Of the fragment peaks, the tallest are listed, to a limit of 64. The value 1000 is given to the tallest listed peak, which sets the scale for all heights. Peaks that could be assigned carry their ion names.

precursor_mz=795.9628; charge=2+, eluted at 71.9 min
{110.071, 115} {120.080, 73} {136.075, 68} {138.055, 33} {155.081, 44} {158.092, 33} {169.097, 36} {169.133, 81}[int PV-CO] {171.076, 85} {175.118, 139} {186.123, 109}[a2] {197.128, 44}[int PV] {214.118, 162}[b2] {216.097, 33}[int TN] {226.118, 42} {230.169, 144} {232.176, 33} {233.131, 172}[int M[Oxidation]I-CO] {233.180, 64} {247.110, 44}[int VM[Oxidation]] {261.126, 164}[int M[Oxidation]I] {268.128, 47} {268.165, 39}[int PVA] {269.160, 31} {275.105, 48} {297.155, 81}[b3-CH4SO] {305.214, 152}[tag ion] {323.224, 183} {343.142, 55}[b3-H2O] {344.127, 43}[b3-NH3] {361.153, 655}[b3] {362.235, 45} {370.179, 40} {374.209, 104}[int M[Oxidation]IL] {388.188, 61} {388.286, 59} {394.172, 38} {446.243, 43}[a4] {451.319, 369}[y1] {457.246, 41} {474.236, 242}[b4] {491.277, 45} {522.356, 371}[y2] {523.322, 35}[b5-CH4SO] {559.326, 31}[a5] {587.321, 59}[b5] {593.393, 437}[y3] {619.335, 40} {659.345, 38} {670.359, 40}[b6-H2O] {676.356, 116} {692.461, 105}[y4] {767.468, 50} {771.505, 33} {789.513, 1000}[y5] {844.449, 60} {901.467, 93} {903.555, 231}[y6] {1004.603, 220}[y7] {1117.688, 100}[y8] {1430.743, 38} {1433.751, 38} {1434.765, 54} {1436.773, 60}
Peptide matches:
- NVM[Oxidation]ILTNPVAAK[TMTpro] (very high)
Mods: oxidation on M3 and a TMTpro tag on K12 | Formula: C64[13C]7H124N16[15N]2O20S | Theoretical neutral mass: 1589.9136 Da | Precursor mass error: -1.6 ppm | Intensity explained: 71% | Cleavages seen: 10 of 11 | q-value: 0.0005 | Species: Homo sapiens | Observed mass: 1589.911 Da | Order not fixed by the main ion series: N1-V2

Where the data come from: The sample was sourced from Homo sapiens. Enzyme used for proteolysis: trypsin. Instrument = Orbitrap Exploris 480; fragmentation = HCD.